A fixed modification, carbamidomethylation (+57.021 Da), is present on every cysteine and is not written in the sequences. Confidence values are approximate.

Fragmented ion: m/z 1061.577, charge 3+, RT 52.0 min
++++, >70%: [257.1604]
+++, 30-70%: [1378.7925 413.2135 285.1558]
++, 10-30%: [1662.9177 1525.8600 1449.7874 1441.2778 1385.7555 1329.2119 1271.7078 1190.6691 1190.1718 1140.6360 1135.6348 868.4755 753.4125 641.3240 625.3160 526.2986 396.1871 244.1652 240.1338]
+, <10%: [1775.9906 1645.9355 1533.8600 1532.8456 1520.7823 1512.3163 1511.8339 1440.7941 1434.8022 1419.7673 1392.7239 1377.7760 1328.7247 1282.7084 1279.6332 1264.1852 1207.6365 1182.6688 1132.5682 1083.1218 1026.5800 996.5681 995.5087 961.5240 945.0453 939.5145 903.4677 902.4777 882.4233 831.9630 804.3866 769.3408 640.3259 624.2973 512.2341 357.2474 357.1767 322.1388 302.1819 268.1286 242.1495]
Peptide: [Carbamyl]-KLQLDYVDLYLLHFPMALKPGETPLPK
How sure: 0.70
Close rivals: K[Carbamyl]LQLDYVDLYLLHFPMALKPGETPLPK [0.20]
The peaks do not settle the modification site.
From protein: Aldo-keto reductase family 1 member C4 (AKR1C4, P17516)
Protein's organism: Homo sapiens
Precursor neutral mass: 3181.709 Da
Matched peaks (first sequence): y13 = 1378.79, y23^2 = 1329.21, y2 = 244.17, y24^2 = 1385.76, y15 = 1662.92, y25^2 = 1449.79, y25-NH3^2 = 1441.28, y14 = 1525.86, y21^2 13C = 1190.67, y22^2 = 1271.71, y20^2 = 1140.64, y21^2 = 1190.17, y19^2 = 1083.12, y16 = 1775.99, int. QLD = 357.18, y15^2 = 831.96, y18^2 = 1026.58, y3 = 357.25, y17^2 = 945.05, y25-H2O^2 = 1440.79

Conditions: Origin (species): Homo sapiens. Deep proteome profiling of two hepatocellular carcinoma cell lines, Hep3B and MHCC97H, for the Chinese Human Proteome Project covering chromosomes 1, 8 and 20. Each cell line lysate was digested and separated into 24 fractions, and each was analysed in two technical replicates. Experimental condition: run type: fraction series; strain: MHCC97H; material: cells; health: hepatocellular carcinoma; method: Q Exactive, data-dependent LC-MS/MS; fraction: fraction 16. Fragmentation: HCD.